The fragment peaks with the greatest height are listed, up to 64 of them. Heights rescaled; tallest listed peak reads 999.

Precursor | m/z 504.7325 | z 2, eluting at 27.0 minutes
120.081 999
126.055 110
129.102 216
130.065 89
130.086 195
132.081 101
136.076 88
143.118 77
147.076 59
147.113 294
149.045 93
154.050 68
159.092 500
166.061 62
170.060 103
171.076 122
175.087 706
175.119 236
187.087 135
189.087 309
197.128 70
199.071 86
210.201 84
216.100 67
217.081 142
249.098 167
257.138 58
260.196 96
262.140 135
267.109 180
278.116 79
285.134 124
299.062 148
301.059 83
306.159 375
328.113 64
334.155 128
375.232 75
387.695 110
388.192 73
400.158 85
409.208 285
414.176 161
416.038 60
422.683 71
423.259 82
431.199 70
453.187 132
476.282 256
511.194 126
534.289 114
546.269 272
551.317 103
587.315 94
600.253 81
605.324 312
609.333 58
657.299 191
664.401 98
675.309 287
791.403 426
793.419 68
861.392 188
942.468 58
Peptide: FWEHFDK - 99%
Modifications: none; Elemental formula: C50H61N11O12; Theoretical neutral mass: 1007.4501 Da; Error: +0.3 ppm; Share of listed intensity explained: 43%; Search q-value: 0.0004; Protein match: Elongation factor 1-gamma (EEF1G, P26641); Protein positions: 310-316; Species: Homo sapiens; Observed mass: 1007.450 Da; Peptide ends: one end was not made by the enzyme; Residues whose order the peaks leave open: none
Marked peaks: 147.113 y1 | 262.140 y2 | 409.208 y3 | 546.269 y4 | 675.309 y5 | 861.392 y6 | 431.199 y6++ | 334.155 b2 | 600.253 b4 | 129.102 y1-H2O | 130.086 y1-NH3 | 657.299 y5-H2O | 422.683 y6-NH3++ | 306.159 a2 | 414.176 int. EHF | 453.187 int. WEH | 120.081 imm F | 159.092 imm W

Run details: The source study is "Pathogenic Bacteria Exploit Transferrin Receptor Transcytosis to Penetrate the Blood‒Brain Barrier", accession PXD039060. Sample organism: Homo sapiens. Experimental condition: strain: HBMEC (human brain microvascular endothelial cells). The digesting enzyme was trypsin. Tandem mass spectra were obtained on Q Exactive HF by means of HCD fragmentation.